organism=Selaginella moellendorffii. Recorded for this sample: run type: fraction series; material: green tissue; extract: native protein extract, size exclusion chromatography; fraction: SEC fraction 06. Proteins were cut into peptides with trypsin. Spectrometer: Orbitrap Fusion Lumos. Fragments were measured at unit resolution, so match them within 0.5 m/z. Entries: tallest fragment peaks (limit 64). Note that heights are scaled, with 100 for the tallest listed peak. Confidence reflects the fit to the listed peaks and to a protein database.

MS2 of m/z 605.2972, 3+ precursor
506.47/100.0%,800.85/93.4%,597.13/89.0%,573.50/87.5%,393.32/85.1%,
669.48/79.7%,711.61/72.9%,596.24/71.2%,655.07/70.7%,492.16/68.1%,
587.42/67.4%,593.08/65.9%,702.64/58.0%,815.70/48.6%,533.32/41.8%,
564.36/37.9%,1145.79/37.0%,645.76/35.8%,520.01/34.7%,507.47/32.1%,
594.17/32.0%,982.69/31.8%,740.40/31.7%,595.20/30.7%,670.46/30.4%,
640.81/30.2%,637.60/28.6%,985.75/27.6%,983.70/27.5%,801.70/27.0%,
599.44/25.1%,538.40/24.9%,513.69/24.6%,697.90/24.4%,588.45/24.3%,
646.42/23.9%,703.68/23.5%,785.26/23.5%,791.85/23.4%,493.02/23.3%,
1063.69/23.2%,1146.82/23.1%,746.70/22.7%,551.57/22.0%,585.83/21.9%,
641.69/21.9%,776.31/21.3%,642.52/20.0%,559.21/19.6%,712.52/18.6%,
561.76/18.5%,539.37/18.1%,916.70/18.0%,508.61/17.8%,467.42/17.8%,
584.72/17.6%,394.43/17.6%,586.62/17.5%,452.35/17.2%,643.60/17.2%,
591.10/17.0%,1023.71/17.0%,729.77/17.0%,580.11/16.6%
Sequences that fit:
1. TIYHTLDDDAYLFAR, probability 99%
Mods: none
Calculated mass: 1812.8683 Da
Intensity explained: 34%
Bond coverage: 6 of 14
Measured neutral mass: 1812.870 Da
Order taken from the database: T1-I2, Y3-D9, A14-R15
Fragment assignments: y(3) at 393.32, y(4) at 506.47, y(5) at 669.48, y(6) at 740.40, y(13)^2+ at 800.85, b(10) at 1145.79, b(10)^2+ at 573.50, b(11)^2+ at 655.07, b(12)^2+ at 711.61, b(13)^2+ at 785.26, y(3) 13C at 394.43, y(4) 13C at 507.47, y(5) 13C at 670.46, b(10) 13C at 1146.82